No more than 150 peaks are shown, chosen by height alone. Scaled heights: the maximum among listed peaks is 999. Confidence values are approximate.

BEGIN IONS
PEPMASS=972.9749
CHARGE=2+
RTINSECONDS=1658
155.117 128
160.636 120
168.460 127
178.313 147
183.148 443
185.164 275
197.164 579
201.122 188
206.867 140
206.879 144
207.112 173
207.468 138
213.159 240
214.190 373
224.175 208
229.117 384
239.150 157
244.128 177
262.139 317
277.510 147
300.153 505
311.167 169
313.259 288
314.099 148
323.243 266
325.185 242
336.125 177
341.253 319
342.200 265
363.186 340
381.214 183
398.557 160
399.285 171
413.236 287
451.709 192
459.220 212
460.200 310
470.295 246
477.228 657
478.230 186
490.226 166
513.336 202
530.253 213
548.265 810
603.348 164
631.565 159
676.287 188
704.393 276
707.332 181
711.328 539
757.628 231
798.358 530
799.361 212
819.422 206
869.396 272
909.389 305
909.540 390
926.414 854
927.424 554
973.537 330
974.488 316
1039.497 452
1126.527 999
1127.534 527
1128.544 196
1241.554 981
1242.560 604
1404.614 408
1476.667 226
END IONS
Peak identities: y2 = 262.139, y3 = 363.186, y4 = 477.228, y5 = 548.265, y6 = 711.328, y7 = 798.358, y8 = 869.396, y9 = 926.414, y10 = 1039.497, y11 = 1126.527, y12 = 1241.554, y13 = 1404.614, b3 = 341.253, b4 = 470.295, b6 = 704.393, b7 = 819.422, y2-H2O = 244.128, y4-H2O = 459.220, y4-NH3 = 460.200, y5-H2O = 530.253, y9-NH3 = 909.389, b2-H2O = 224.175, b3-H2O = 323.243, a2 = 214.190, a3 = 313.259, int IV-CO = 185.164, int SI = 201.122, int IV = 213.159, int VE = 229.117, int VEA = 300.153, int IVE = 342.200, int IVEA = 413.236, y4 isotope = 478.230, y7 isotope = 799.361, y9 isotope = 927.424, y11 isotope = 1127.534, y11 2nd isotope = 1128.544, y12 isotope = 1242.560
Proposed sequence: KIVEAYN[+0.9840]SIGASYANTDK
Confidence: very strong
Chemical formula: C85H133N21O31
Calculated mass: 1943.9476 Da
Bond coverage: 14 of 17
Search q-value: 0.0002
Source protein: TPR repeat-containing protein (Fjoh_0488, A5FMN9)
Position in protein: 511-528
Species: Flavobacterium johnsoniae
Precursor neutral mass: 1943.935 Da

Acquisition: The material is from Flavobacterium johnsoniae UW101. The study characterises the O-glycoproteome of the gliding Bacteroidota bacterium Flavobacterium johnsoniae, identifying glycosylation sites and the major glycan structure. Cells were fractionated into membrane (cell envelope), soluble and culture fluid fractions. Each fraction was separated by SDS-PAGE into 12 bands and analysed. Sample details: strain: UW101; material: soluble fraction; extract: SDS-PAGE gel bands, trypsin digest. Enzyme used for proteolysis: trypsin. Instrument of acquisition: Orbitrap Fusion Lumos.